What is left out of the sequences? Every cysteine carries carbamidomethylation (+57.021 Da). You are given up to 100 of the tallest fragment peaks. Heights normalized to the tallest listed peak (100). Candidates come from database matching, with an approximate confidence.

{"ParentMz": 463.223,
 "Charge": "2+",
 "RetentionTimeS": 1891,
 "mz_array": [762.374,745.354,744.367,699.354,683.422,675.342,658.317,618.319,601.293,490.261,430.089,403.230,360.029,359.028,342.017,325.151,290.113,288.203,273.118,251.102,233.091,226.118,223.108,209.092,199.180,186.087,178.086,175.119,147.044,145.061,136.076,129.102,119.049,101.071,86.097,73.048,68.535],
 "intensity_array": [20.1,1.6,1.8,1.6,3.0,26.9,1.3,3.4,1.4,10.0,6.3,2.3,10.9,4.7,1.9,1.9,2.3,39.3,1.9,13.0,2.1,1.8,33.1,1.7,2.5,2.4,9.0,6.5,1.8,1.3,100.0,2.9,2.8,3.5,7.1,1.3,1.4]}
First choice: YSGQSDIR, 0.50; or YSGQSDLR, 0.50
Labelled peaks, assuming the first: y1+ 175.119; y2+ 288.203; y3+ 403.230; y4+ 490.261; y5+ 618.319; y6+ 675.342; y7+ 762.374; b2+ 251.102; y5-NH3+ 601.293; y6-NH3+ 658.317; y7-H2O+ 744.367; y7-NH3+ 745.354; b2-H2O+ 233.091; b3-H2O+ 290.113; a2+ 223.108; SG internal 145.061; GQ internal 186.087; SGQ internal 273.118; imm L/I 86.097; imm Q 101.071; imm Y 136.076

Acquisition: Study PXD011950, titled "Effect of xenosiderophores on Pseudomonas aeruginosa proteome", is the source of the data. Taxon: Pseudomonas aeruginosa PAO1. Experimental condition: strain: PAO1; material: cell lysate; medium: iron-starvation medium. Digested with trypsin. Acquisition was done on Q Exactive.